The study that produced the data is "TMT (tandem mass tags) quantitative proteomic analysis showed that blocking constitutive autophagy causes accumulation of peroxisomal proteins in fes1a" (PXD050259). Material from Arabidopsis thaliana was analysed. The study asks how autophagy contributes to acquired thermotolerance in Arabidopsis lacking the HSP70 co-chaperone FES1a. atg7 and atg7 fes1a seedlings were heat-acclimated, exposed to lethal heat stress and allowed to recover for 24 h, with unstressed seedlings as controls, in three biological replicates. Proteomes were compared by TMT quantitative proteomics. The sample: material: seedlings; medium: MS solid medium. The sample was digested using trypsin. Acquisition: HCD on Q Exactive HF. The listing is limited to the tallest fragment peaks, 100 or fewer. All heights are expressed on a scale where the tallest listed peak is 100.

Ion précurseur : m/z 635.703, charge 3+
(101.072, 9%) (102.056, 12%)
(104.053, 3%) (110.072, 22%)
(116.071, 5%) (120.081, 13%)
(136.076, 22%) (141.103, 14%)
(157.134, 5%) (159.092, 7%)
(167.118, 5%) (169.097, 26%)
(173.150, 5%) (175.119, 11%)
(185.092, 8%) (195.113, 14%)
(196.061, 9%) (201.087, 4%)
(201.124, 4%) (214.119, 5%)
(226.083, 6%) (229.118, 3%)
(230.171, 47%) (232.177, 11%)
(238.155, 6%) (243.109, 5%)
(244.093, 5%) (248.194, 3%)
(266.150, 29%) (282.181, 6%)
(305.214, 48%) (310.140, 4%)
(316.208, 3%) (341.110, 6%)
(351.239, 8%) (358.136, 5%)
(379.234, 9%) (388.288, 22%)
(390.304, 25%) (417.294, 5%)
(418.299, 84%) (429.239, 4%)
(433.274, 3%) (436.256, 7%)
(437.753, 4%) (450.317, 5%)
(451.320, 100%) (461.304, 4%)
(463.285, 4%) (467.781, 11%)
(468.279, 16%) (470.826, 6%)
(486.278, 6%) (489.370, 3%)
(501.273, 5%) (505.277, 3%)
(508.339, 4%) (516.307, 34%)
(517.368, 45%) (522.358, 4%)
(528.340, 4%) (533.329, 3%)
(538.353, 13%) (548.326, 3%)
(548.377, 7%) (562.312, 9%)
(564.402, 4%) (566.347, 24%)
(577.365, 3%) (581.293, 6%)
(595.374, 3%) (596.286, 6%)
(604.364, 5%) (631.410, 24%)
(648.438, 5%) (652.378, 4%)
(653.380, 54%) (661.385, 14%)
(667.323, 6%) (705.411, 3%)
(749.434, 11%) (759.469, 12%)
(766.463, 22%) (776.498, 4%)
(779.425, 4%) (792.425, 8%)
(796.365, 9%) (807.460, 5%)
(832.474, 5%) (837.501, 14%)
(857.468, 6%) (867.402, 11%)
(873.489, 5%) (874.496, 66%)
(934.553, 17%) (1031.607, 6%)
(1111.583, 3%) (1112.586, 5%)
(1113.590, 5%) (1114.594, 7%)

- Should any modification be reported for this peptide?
  Yes, record a TMTpro tag on the N-terminus and a TMTpro tag on K12.

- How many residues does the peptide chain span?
  12 residues long.

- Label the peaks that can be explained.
  101.072  Q immonium
141.103  PA-CO internal
167.118  PP-CO internal
169.097  PA internal
195.113  PP internal
201.124  LS internal
214.119  VN internal
243.109  NQ internal
244.093  QD internal
266.150  PPA internal
282.181  PAL internal
305.214  whole tag
310.140  DPP internal
358.136  NQD internal
379.234  PPAL internal
390.304  a1
418.299  b1
451.320  y1
467.781  y6++
489.370  a2
516.307  y7++
517.368  b2
566.347  y2
581.293  PPALSD internal
631.410  b3
653.380  y3
749.434  y4-NH3
759.469  b4
766.463  y4
837.501  y5
857.468  b5-NH3
874.496  b5
934.553  y6
1031.607  y7

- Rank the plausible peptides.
  - [TMTpro]-IVNQDPPALSDK[TMTpro] - confident

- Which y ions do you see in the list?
  y1, y2, y3, y4, y5, y6 and y7.

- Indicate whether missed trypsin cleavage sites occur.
  It has none.

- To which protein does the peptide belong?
  Ureidoglycolate hydrolase (UAH, Q8VXY9), residues 387 to 398; number of other genes with the same peptide: 3.

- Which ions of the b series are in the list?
  b1, b2, b3, b4 and b5.